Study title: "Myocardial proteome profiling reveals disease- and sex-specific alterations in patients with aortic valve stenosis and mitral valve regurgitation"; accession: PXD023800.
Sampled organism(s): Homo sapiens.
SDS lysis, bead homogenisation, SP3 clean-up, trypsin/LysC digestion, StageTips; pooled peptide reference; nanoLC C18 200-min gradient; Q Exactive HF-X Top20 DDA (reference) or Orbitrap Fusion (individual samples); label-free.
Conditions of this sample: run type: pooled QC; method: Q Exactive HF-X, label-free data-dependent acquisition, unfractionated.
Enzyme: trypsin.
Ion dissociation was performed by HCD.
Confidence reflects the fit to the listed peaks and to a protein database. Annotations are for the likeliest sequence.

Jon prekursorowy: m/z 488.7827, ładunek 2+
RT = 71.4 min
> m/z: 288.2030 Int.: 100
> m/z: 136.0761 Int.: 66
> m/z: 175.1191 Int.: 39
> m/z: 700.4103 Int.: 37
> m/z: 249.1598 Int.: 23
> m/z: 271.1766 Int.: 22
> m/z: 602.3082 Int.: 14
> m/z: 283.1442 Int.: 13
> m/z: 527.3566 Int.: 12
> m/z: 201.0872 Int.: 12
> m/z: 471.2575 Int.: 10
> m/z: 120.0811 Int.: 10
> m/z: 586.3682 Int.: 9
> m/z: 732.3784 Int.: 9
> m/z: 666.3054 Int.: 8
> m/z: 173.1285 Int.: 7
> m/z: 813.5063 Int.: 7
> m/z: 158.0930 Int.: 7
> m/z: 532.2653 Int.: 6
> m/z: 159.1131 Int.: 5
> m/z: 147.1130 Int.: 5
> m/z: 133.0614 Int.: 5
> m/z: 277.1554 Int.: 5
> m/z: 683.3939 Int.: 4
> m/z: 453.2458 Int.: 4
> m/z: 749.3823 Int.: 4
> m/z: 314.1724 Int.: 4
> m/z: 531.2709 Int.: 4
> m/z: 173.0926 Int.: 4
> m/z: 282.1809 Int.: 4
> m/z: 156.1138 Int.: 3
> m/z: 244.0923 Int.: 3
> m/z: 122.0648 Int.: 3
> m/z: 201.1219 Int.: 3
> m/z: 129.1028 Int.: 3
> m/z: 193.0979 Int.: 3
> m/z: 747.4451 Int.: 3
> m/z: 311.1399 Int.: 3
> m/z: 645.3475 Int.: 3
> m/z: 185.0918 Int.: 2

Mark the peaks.
175.1191 y(1) +R, 288.2030 y(2) +I, 586.3682 y(5) +GQL, 700.4103 y(6) +N, 277.1554 b(2) +YL, 158.0930 y(1)-NH3, 271.1766 y(2)-NH3, 249.1598 a(2), 136.0761 imm Y

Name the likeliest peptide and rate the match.
YLNGQLIR (98%)

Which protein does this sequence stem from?
Titin (TTN, Q8WZ42), residues 1875 to 1882.

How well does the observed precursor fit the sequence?
The calculated m/z equals 488.7824; accordingly, the error equals +0.7 ppm.

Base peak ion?
The m/z 288.2030 peak is y(2), meaning the last 2 residues (IR), charge 1+.

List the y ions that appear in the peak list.
y1, y2, y5 and y6.